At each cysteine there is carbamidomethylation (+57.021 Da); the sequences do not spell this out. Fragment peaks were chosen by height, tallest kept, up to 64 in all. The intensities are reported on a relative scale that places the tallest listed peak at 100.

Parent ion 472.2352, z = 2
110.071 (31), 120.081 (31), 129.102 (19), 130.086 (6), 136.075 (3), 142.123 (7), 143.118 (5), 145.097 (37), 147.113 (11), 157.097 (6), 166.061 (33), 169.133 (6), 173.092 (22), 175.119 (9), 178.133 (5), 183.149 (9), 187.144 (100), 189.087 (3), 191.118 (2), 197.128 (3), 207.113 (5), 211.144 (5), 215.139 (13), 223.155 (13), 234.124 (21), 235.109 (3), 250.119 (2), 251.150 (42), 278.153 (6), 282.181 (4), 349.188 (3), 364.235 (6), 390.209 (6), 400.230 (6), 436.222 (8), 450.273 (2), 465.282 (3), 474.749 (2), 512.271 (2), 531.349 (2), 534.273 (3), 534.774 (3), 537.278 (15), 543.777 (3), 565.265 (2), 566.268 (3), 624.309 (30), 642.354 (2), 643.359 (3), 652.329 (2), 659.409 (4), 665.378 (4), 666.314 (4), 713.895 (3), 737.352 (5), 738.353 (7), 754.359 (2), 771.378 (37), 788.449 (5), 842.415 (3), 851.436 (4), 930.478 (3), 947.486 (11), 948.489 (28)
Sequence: TAFSFTNR
ID confidence: secure
Chemical formula: C42H62N12O13
Monoisotopic mass: 942.4559 Da
Mass error: -0.1 ppm
Bonds covered: 6 of 7
Organism: Phaffia rhodozyma
Observed mass: 942.456 Da
Residues the ladder does not order: T6-N7
Fragment annotation:
Imm-F: 120.08
a2: 145.10
b2: 173.09
y1: 175.12
y3: 390.21
y4: 537.28
y5: 624.31
y6-NH3: 754.36
y6: 771.38
y7: 842.42

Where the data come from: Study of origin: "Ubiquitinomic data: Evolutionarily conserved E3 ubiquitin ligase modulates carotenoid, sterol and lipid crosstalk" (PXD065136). The sample material stems from Phaffia rhodozyma. Sample conditions: strain: CBS 6938; material: cells; time: 12 h culture; extract: K-ε-GG ubiquitin remnant peptide enrichment. Digested with trypsin. The fragmentation method was HCD, and the measurements were made on Q Exactive HF-X.